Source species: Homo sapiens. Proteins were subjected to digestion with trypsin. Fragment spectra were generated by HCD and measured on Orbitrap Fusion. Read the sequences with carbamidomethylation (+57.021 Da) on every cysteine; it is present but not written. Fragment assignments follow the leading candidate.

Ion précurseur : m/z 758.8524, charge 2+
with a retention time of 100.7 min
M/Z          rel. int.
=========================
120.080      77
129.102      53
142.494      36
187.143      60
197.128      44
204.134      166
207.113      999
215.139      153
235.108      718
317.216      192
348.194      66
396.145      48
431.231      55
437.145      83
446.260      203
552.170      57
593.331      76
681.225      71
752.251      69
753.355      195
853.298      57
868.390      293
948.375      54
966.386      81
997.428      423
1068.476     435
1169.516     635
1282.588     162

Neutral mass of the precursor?
It comes to 1515.690 Da, via (m/z − 1.00728) × 2.

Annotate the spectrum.
y2+ = 204.134 | y3+ = 317.216 | y4+ = 446.260 | y5+ = 593.331 | y6+ = 753.355 | y7+ = 868.390 | y8+ = 997.428 | y9+ = 1068.476 | y10+ = 1169.516 | y11+ = 1282.588 | b2+ = 235.108 | b3+ = 348.194 | y1-H2O+ = 129.102 | b4-H2O+ = 431.231 | a2+ = 207.113 | LT-CO internal = 187.143 | LT-H2O internal = 197.128 | LT internal = 215.139 | immonium F = 120.080

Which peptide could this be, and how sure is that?
SFLTAEDCFELGK (prob. 0.99)

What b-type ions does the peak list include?
b2 and b3.